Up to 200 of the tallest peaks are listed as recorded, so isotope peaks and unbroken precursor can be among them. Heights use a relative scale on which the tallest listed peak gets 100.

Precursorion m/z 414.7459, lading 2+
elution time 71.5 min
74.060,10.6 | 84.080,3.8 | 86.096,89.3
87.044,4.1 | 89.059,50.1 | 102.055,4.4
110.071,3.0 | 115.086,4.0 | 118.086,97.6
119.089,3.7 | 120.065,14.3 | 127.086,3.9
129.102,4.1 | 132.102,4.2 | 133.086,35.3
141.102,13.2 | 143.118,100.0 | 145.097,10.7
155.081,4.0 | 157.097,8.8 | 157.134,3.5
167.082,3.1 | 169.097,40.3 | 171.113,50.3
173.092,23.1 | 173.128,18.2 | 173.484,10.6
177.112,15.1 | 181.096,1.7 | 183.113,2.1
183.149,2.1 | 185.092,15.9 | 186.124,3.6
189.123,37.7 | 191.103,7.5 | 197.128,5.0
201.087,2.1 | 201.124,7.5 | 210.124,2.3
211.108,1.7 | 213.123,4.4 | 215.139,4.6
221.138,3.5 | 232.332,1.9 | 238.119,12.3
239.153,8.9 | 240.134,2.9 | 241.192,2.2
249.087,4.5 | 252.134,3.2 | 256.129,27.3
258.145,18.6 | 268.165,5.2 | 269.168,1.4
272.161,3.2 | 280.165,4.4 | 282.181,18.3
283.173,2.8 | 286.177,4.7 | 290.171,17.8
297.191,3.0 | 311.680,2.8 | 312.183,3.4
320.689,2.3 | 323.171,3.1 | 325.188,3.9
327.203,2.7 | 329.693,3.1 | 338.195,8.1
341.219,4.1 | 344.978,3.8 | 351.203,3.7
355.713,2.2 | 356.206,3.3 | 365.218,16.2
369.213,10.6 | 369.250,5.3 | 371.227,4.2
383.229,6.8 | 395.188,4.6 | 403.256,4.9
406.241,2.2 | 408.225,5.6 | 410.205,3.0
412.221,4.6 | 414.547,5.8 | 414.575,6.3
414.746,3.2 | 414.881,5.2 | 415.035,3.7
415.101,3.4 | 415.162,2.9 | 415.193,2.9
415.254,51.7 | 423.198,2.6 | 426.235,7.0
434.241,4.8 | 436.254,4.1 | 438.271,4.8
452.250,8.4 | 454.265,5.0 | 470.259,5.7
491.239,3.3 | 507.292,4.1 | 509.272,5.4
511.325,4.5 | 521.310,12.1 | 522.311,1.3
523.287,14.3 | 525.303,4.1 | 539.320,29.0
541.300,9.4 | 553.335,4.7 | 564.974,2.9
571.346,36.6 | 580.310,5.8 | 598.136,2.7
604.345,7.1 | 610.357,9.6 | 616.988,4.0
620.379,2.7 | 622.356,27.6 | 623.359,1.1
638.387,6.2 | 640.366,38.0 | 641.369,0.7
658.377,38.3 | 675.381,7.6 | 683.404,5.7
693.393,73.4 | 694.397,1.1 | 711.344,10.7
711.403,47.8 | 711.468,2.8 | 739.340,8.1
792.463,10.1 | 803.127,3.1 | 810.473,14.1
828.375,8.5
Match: GLSPALTAV
Estimated probability: 0.99
Could also be: none in contention
Modifications: none; Elemental formula: C37H65N9O12; Precursor error: +2.4 ppm; Share of listed intensity explained: 64%; Bond coverage: 6 of 8; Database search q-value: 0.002; Source protein: Serine/threonine-protein kinase mTOR (MTOR, P42345); Location: 512-520; Species: Homo sapiens
Explained peaks:
T immonium: 74.060
L/I immonium: 86.096
y1: 118.086
y1 iso1: 119.089
internal-PA-28: 141.102
a2: 143.118
internal-TA-28: 145.097
internal-TA-18: 155.081
internal-SP-28: 157.097
internal-SP-18: 167.082
internal-PA: 169.097
b2: 171.113
internal-TA: 173.092
internal-LS-28: 173.128
internal-LS-18: 183.113
internal-SP: 185.092
y2: 189.123
internal-LT-18: 197.128
internal-LS: 201.124
internal-LT: 215.139
internal-SPA-18: 238.119
b3-18: 240.134
internal-SPA: 256.129
b3: 258.145
internal-ALT-18: 268.165
internal-ALT-18 iso1: 269.168
y3-18: 272.161
internal-PAL: 282.181
internal-ALT: 286.177
y3: 290.171
internal-LSPA: 369.213
internal-PALT: 383.229
y4: 403.256
b5-18: 408.225
p^2+: 414.746
b5: 426.235
internal-PALTA: 454.265
a6: 511.325
b6-18: 521.310
b6-18 iso1: 522.311
b6: 539.320
y6-18: 553.335
y6: 571.346
b7-18: 622.356
b7-18 iso1: 623.359
b7: 640.366
b7 iso1: 641.369
y7: 658.377
a8: 683.404
b8-18: 693.393
b8-18 iso1: 694.397
b8: 711.403

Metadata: Taxonomy: Homo sapiens. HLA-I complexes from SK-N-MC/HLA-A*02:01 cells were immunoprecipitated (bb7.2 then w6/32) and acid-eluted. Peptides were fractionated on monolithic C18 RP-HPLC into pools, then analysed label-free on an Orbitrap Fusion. Sample details: run type: fraction series; strain: SK-N-MC expressing HLA-A*02:01; material: cells; health: Ewing sarcoma; treatment: untreated; extract: HLA class I peptides (bb7.2 immunoprecipitation); fraction: 10. Sample preparation did not include digestion with a protease. Data acquired on Orbitrap Fusion.